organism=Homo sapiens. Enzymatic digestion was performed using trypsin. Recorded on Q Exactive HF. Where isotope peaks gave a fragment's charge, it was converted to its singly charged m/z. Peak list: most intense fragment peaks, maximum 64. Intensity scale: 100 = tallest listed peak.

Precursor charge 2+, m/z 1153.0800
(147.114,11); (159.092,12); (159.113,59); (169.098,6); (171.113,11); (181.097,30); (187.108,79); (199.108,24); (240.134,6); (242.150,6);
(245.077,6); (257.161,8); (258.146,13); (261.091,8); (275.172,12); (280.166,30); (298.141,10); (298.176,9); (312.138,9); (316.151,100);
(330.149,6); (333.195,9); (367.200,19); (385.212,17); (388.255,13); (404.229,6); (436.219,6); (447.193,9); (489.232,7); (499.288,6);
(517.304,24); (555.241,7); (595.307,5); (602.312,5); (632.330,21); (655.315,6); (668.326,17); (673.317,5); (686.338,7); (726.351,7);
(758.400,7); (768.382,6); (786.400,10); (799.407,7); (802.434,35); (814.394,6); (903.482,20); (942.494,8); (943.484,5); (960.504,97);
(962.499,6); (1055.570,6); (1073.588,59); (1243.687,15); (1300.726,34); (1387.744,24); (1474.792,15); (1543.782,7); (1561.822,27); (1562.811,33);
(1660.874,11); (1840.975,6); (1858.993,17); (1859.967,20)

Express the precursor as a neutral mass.
2304.145 Da, the result of (m/z minus 1.00728) times 2.

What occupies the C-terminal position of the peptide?
That is lysine (K).

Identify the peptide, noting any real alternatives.
- SVEMPTVSSSGGIIGTGIDELQK (confident, 99%)

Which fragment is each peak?
316.151 [b3], 960.504 [y9], 187.108 [b2], 159.113 [a2], 1073.588 [y10], 802.434 [y7], 1300.726 [y13], 181.097 [PT-H2O internal], 280.166 [PTV-H2O internal], 1561.822 [y16], 199.108 [PT internal], 517.304 [y4], 1387.744 [y14], 632.330 [y5], 903.482 [y8], 1858.993 [y19], 385.212 [PTVS internal], 1243.687 [y12], 1474.792 [y15], 258.146 [y2-NH3], 388.255 [y3], 275.172 [y2], 147.114 [y1], 171.113 [GI internal], 1660.874 [y17], 298.141 [b3-H2O], 447.193 [b4], 312.138 [MPT-H2O internal], 298.176 [PTV internal], 257.161 [y2-H2O], 942.494 [y9-H2O], 261.091 [EM internal], 1543.782 [y16-H2O], 726.351 [b7-H2O], 242.150 [LQ internal], 499.288 [y4-H2O], 330.149 [MPT internal], 1055.570 [y10-H2O], 169.098 [b2-H2O], 245.077 [DE internal], 1840.975 [y19-H2O], 943.484 [y9-NH3]

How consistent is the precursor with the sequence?
Since the calculated m/z is 1153.0832, the error works out to -2.8 ppm.

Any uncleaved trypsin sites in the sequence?
Zero missed sites.

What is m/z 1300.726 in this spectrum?
The ion at m/z 1300.726 is y13, corresponding to the last 13 residues (GGIIGTGIDELQK), charge 1+.

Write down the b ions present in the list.
b2, b3 and b4.